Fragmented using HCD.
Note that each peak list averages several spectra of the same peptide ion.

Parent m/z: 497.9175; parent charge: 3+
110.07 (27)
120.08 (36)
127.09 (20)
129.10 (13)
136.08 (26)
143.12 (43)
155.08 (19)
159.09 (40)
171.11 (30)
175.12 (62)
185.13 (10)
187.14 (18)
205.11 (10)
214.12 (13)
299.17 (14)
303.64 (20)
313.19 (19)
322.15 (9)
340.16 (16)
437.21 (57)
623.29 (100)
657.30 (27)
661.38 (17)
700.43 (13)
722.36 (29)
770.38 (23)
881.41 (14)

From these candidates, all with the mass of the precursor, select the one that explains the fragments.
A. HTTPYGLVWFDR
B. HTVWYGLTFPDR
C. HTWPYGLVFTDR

A
The b and y ions that match come to 7 for A, 1 for B and 1 for C.

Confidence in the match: 0.99
Fragment ions:
110.07	imm H
120.08	imm F
136.08	imm Y
143.12	int GL-CO
159.09	imm W
171.11	int GL
175.12	y1
303.64	y4-NH3(2+)
322.15	b3-H2O
340.16	b3
437.21	b4
623.29	y4
657.30	b6
722.36	y5
770.38	b7